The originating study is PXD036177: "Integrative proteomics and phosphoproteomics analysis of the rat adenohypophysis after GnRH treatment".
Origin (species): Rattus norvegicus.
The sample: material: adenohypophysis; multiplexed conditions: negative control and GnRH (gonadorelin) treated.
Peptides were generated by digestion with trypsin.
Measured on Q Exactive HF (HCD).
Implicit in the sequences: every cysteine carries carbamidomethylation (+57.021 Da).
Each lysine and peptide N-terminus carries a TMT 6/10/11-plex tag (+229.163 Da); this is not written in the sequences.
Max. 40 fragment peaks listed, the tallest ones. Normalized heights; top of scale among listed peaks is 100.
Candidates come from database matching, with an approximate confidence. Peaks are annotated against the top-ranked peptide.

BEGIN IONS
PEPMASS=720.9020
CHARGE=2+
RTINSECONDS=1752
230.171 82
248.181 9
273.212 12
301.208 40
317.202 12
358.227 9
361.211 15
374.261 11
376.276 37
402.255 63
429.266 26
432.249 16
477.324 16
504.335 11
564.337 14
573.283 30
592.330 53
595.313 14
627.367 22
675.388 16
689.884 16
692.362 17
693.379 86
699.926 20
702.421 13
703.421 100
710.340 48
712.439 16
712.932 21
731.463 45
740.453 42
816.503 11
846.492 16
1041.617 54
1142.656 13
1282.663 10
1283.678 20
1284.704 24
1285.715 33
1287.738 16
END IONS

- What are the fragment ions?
  y1+ 376.28
y2+ 504.34
y4+ 731.46
y5+ 846.49
b1+ 361.21
b2+ 432.25
b3+ 595.31
b4+ 710.34
whole tag 230.17

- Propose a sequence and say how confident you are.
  {"MAYN[Deamidated]NIQK": 0.99}

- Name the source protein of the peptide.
  Torsin-1A-interacting protein 1 (Tor1aip1, Q5PQX1), residues 302 to 309.